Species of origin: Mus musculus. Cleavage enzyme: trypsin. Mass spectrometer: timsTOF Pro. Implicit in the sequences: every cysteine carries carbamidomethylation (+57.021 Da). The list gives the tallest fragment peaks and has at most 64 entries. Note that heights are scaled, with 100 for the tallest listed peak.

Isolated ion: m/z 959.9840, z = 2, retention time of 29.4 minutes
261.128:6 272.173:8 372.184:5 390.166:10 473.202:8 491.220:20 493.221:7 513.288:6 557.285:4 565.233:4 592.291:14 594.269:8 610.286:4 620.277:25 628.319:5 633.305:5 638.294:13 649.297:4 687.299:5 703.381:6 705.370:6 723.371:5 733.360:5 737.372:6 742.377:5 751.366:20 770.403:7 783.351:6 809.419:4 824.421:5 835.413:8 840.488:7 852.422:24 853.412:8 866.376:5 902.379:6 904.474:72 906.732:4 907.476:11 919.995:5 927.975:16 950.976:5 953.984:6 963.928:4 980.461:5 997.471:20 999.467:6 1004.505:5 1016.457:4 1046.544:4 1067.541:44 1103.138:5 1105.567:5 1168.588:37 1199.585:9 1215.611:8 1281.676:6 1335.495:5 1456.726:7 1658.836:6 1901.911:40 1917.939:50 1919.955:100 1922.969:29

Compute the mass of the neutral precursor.
1917.953 Da, the result of (m/z minus 1.00728) times 2.

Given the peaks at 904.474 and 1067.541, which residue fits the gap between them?
With a residue mass of 163.063, tyrosine (Y) matches the gap of 163.067.

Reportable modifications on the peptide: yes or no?
Yes, it carries oxidation on M1 and oxidation on M10.

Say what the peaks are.
y2 (272.173) | y7 (904.474) | y8 (1067.541) | y9 (1168.588) | y10 (1281.676) | y13 (1658.836) | b2 (261.128) | b4 (491.220) | b5 (638.294) | b7 (852.422) | b5-H2O (620.277) | b6-H2O (733.360) | b8-H2O (997.471) | a7 (824.421) | precursor-H2O++ (950.976)

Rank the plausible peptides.
M[Oxidation]LETFLTYPM[Oxidation]FQIPR (99%)

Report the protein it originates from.
Ras-specific guanine nucleotide-releasing factor 2 (Rasgrf2, P70392), residues 376 to 390.

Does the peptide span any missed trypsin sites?
Zero.

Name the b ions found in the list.
b2, b4, b5 and b7.

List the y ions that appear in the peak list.
y2, y7, y8, y9, y10 and y13.